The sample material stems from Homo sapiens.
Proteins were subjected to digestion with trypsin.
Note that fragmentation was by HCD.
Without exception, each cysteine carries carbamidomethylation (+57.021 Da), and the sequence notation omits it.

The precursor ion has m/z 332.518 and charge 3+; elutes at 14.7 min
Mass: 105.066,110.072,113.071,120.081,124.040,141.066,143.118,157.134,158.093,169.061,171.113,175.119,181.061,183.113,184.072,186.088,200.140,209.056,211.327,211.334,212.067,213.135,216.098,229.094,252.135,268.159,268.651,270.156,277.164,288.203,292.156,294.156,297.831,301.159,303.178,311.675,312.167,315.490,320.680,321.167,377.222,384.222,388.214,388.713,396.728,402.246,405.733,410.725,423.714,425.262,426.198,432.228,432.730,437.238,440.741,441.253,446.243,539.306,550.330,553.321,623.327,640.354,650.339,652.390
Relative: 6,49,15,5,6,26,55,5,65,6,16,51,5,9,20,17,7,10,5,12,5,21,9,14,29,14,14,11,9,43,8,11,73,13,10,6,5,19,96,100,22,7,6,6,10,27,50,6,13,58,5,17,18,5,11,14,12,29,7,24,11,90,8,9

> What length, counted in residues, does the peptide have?
9 residues in total.

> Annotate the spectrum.
175.119: y1; 288.203: y2; 425.262: y3; 213.135: y3²⁺; 553.321: y4; 277.164: y4²⁺; 640.354: y5; 320.680: y5²⁺; 377.222: y6²⁺; 405.733: y7²⁺; 441.253: y8²⁺; 186.088: b2; 268.651: y4-NH3²⁺; 623.327: y5-NH3; 311.675: y5-H2O²⁺; 312.167: y5-NH3²⁺; 396.728: y7-H2O²⁺; 169.061: b2-NH3; 426.198: b5-NH3; 158.093: a2; 143.118: int. GL-CO; 171.113: int. GL; 216.098: int. SQ; 110.072: imm(H)

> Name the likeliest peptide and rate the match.
NAGLSQHLR - secure

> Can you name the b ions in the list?
b2.

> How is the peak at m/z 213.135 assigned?
The signal at m/z 213.135 is annotated y3²⁺: the last 3 residues (HLR), charge 2+.

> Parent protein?
Zinc finger protein 275 (ZNF275, Q9NSD4), residues 193 to 201.